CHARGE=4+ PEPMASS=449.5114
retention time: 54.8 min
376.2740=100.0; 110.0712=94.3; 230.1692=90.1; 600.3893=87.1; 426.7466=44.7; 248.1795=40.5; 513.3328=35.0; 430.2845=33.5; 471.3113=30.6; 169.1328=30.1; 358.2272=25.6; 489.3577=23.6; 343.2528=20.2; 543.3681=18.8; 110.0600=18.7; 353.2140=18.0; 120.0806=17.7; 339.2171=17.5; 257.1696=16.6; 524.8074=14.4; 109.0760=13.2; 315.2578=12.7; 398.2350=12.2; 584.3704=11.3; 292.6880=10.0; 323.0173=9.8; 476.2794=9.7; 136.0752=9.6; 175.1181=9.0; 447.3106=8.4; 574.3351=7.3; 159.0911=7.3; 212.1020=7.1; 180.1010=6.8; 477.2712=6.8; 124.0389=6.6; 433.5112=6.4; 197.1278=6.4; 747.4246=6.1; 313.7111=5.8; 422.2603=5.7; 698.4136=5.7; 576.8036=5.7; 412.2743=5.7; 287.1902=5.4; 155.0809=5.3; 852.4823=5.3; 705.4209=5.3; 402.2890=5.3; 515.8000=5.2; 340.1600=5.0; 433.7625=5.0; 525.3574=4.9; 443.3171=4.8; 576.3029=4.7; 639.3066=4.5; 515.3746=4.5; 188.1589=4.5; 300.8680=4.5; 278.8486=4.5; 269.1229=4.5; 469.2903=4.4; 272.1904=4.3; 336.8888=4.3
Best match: [TMT6plex]-ISLGM[Oxidation]PVGPNAHK[TMT6plex] - 99%
Modifications: a TMT 6/10/11-plex tag on the N-terminus, oxidation on M5 and a TMT 6/10/11-plex tag on K13 | Elemental formula: C74[13C]8H137N19[15N]2O21S | Theoretical neutral mass: 1794.0228 Da | Matched intensity: 67% | Backbone bonds with an ion: 12 of 12 | Organism: Mus musculus
What each peak is:
376.2740=100.0 <y1>; 110.0712=94.3 <H immonium>; 230.1692=90.1 <intact tag>; 600.3893=87.1 <b4>; 426.7466=44.7 <y6^2>; 248.1795=40.5 <?>; 513.3328=35.0 <y2>; 430.2845=33.5 <b2>; 471.3113=30.6 <?>; 169.1328=30.1 <internal PV-CO>; 358.2272=25.6 <?>; 489.3577=23.6 <?>; 343.2528=20.2 <b1>; 543.3681=18.8 <b3>; 110.0600=18.7 <?>; 353.2140=18.0 <?>; 120.0806=17.7 <?>; 339.2171=17.5 <?>; 257.1696=16.6 <y2^2>; 524.8074=14.4 <y8^2>; 109.0760=13.2 <?>; 315.2578=12.7 <a1>; 398.2350=12.2 <y5^2>; 584.3704=11.3 <y3>; 292.6880=10.0 <y3^2>; 323.0173=9.8 <?>; 476.2794=9.7 <y7^2>; 136.0752=9.6 <?>; 175.1181=9.0 <?>; 447.3106=8.4 <?>; 574.3351=7.3 <?>; 159.0911=7.3 <?>; 212.1020=7.1 <internal PN>; 180.1010=6.8 <?>; 477.2712=6.8 <?>; 124.0389=6.6 <?>; 433.5112=6.4 <precursor-CH4SO^4>; 197.1278=6.4 <internal PV>; 747.4246=6.1 <b5>; 313.7111=5.8 <?>; 422.2603=5.7 <?>; 698.4136=5.7 <y4>; 576.8036=5.7 <?>; 412.2743=5.7 <b2-H2O>; 287.1902=5.4 <?>; 155.0809=5.3 <internal GP>; 852.4823=5.3 <y6>; 705.4209=5.3 <?>; 402.2890=5.3 <a2>; 515.8000=5.2 <?>; 340.1600=5.0 <internal GPNA>; 433.7625=5.0 <precursor-CH4SO^4+i>; 525.3574=4.9 <b3-H2O>; 443.3171=4.8 <?>; 576.3029=4.7 <?>; 639.3066=4.5 <?>; 515.3746=4.5 <a3>; 188.1589=4.5 <?>; 300.8680=4.5 <?>; 278.8486=4.5 <?>; 269.1229=4.5 <internal GPN>; 469.2903=4.4 <?>; 272.1904=4.3 <?>; 336.8888=4.3 <?>

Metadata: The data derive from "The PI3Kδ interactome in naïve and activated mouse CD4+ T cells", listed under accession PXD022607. Organism(s): Mus musculus. Conditions of this sample: material: CD4+ T cell blasts; extract: streptavidin affinity purification; mixed: p110δ-AviTag vs control pull-down, unstimulated vs TCR-stimulated. Digestion enzyme: trypsin. Recorded with HCD fragmentation (instrument: Q Exactive Plus).